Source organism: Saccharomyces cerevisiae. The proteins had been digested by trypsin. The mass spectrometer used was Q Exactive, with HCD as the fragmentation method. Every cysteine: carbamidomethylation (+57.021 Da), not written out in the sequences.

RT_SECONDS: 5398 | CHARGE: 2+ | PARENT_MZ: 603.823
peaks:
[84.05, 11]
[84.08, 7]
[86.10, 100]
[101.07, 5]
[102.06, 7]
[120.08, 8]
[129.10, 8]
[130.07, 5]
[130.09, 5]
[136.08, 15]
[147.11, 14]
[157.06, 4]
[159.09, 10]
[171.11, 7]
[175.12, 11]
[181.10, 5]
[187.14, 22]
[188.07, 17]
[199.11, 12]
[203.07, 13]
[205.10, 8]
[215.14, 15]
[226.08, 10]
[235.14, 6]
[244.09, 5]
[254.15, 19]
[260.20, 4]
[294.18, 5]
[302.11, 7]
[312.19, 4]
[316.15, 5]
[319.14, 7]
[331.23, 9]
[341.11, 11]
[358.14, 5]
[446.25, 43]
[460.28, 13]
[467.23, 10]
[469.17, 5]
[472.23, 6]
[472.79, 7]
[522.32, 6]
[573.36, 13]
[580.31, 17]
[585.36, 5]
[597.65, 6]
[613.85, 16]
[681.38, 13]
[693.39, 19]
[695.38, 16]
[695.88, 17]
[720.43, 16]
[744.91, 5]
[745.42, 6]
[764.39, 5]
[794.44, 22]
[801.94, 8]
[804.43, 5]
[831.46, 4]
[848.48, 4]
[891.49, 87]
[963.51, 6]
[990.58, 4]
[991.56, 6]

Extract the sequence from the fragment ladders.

From precursor m/z 603.823 and charge 2+, the neutral mass comes to 1205.631 Da.

y series | from C-terminus | start H2O + H+ (19.018):
y1 175.12: +156.10 = R
y3 467.23: +292.11 = a gap that could be E + Y
y4 580.31: +113.08 = L/I
y5 693.39: +113.08 = L/I
y6 794.44: +101.05 = T
y7 891.49: +97.05 = P
Last y ion to MH+: 315.15 = a gap that this step does not resolve

b series, N-terminal residue first, counted from a proton (1.007):
b2 203.07: +202.06 = a gap that could be A + M, or D + S
b3 316.15: +113.08 = L/I

That gives (202.06 Da)LPTLL(292.11 Da)R; these steps do not settle the rest. L is written for L/I.

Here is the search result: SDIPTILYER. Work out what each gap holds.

Gap 202.06 -> SD (202.059)
Gap 292.11 -> YE (292.106)
The whole peptide comes to 1205.629 Da, against 1205.631 measured.

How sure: confident, 99%
Assigned peaks: {"84.05": "Imm-E-H2O", "86.10": "Imm-L/I", "102.06": "Imm-E", "136.08": "Imm-Y", "171.11": "internal PT-CO", "175.12": "y1+", "181.10": "internal PT-H2O", "187.14": "internal TI-CO", "199.11": "internal PT", "203.07": "b2+", "215.14": "internal TI", "294.18": "internal IPT-H2O", "312.19": "internal IPT", "316.15": "b3+", "446.25": "y7++", "467.23": "y3+", "580.31": "y4+", "693.39": "y5+", "794.44": "y6+", "891.49": "y7+"}